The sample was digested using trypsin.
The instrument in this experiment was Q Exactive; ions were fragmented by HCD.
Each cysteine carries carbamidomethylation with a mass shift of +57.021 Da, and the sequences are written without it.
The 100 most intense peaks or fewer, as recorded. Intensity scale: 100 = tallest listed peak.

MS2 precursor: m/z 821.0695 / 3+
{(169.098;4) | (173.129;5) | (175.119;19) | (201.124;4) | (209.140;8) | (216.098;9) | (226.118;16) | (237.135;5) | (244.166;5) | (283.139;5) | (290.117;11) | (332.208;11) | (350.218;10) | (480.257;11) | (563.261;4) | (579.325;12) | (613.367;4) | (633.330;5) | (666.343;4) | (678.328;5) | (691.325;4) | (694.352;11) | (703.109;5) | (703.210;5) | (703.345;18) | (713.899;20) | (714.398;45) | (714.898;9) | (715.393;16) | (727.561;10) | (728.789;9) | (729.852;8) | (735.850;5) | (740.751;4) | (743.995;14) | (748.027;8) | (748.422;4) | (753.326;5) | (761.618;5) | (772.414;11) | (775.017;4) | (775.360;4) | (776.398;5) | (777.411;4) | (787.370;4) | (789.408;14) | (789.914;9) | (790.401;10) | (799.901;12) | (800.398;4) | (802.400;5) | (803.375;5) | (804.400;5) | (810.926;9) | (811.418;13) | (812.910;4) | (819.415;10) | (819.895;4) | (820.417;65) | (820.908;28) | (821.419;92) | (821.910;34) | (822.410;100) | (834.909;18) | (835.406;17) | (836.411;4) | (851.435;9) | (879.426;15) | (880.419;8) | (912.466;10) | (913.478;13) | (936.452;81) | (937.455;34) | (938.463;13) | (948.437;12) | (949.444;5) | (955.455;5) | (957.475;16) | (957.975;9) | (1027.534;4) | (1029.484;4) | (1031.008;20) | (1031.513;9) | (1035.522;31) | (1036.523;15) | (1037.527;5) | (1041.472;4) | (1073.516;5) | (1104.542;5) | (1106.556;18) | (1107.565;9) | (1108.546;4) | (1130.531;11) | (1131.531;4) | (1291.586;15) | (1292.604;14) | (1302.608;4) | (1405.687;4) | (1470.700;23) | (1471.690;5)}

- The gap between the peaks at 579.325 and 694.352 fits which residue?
  It works out to 115.027, which fits aspartate (D) (residue mass 115.027).

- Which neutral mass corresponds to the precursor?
  2460.187 Da, i.e. (m/z − 1.00728) × 3.

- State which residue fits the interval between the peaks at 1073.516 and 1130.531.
  The observed gap, 57.015, agrees with the residue mass of glycine (G), 57.021.

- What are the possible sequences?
  SQDKSLLDGEGPQAVGGQDVAFSR, probability 99%

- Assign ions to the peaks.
  936.452 = y9 | 937.455 = y9 isotope | 1035.522 = y10 | 175.119 = y1 | 1106.556 = y11 | 879.426 = y8 | 1036.523 = y10 isotope | 938.463 = y9 2nd isotope | 579.325 = y5 | 480.257 = y4 | 694.352 = y6 | 1130.531 = b11 | 772.414 = b7 | 216.098 = b2 | 1107.565 = y11 isotope | 678.328 = b13 2+ | 1073.516 = b10 | 804.400 = y7-H2O | 1037.527 = y10 2nd isotope | 283.139 = internal-GPQ | 1131.531 = b11 isotope | 666.343 = y13 2+

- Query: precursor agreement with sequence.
  theoretical_mz=821.0700; error=-0.6 ppm.